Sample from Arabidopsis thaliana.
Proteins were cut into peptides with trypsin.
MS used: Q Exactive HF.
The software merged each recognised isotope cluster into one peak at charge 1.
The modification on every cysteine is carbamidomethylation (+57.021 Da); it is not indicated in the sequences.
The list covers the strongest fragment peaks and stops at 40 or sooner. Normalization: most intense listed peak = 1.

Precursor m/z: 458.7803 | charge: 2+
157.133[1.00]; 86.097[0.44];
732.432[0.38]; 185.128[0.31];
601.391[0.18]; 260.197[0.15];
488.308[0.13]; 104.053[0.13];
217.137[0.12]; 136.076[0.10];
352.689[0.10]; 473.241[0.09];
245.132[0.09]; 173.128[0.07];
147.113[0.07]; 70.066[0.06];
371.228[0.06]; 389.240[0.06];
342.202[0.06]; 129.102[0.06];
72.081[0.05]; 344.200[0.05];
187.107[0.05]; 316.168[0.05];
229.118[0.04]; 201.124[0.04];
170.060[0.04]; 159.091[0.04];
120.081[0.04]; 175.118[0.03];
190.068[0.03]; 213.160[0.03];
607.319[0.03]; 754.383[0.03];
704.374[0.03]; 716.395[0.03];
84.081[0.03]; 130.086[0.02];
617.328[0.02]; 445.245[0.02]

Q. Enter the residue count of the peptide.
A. 8 residues.

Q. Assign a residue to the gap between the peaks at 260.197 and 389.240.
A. The peaks are 129.043 apart, matching glutamate (E) with residue mass 129.043.

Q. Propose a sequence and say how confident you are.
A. AIMLVELK
ID confidence: confident
Lower-ranked matches: none in contention

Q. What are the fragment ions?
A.
ion	m/z
y1	147.113
y2	260.197
y3	389.240
y4	488.308
y5	601.391
y6	732.432
b2	185.128
b3	316.168
y1-H2O	129.102
y1-NH3	130.086
y3-H2O	371.228
a2	157.133
int(VE-CO)	201.124
int(LV)	213.160
int(IM-CO)	217.137
int(VE)	229.118
int(IM)	245.132
int(LVE)	342.202
int(MLV)	344.200
int(MLVE)	473.241
imm. V	72.081
imm. K-NH3	84.081
imm. L/I	86.097
imm. M	104.053

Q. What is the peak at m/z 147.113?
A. m/z 147.113 corresponds to y1, i.e. the last residue (K), charge 1+.

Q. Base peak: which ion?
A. At m/z 157.133: a2, corresponding to the first 2 residues (AI), charge 1+, minus CO.

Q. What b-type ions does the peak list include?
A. b2 and b3.

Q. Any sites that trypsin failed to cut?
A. Missed sites: 0.